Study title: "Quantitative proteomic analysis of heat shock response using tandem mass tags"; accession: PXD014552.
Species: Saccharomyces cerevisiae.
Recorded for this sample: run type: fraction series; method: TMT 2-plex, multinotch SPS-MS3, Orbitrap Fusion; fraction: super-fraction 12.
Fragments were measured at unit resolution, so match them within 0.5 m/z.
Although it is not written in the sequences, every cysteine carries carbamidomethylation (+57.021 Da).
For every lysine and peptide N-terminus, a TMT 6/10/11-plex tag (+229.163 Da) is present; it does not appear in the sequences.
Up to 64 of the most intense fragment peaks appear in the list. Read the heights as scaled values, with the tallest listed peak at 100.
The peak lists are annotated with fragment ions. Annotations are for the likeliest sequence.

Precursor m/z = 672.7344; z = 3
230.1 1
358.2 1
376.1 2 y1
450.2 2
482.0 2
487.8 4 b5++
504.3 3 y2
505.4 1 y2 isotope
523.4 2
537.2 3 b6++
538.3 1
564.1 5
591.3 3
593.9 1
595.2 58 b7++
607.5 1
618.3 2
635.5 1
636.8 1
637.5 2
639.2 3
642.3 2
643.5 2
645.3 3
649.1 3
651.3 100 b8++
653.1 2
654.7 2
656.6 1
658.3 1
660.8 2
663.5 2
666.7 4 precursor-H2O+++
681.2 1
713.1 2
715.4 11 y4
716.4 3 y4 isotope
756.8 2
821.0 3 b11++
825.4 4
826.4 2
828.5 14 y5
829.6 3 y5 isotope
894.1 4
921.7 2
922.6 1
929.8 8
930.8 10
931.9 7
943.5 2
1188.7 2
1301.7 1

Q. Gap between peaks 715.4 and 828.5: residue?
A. For a gap of 113.1, the match is leucine or isoleucine (L/I), with residue mass 113.1.

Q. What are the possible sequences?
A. GGKLCVDLPNQK, 0.99

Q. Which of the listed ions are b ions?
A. b5, b6, b7, b8 and b11.